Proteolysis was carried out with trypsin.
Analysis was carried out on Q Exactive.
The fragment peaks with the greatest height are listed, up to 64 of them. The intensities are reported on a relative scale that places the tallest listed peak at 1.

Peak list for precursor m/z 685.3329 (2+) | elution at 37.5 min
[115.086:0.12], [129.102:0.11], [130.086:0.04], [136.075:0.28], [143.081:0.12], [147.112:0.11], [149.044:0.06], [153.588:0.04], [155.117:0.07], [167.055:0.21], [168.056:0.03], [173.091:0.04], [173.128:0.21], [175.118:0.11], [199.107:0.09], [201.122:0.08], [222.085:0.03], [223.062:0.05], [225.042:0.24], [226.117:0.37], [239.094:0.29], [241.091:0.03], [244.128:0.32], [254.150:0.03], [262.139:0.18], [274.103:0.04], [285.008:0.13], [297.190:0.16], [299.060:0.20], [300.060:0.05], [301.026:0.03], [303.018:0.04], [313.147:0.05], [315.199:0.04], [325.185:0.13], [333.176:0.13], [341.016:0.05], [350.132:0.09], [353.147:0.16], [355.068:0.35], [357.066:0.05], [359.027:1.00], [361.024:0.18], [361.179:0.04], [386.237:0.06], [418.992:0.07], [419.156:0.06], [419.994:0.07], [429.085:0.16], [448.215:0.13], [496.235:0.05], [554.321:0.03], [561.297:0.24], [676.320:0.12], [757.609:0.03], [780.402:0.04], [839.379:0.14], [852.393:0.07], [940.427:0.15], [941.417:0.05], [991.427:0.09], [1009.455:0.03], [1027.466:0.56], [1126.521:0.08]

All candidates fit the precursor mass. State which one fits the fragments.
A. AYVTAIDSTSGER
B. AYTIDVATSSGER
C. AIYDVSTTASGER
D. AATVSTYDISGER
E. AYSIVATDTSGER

D, sequence AATVSTYDISGER.

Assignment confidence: very strong
Peak identities: y9 (1027.466), b3-H2O (226.117), b3 (244.128), immonium Y (136.075), y5 (561.297), y8 (940.427), y7 (839.379), y4 (448.215), b4-H2O (325.185), b2 (143.081), a2 (115.086), y6 (676.320), y1 (175.118), y10 (1126.521), y3 (361.179), internal-SGE (274.103), y9-H2O (1009.455)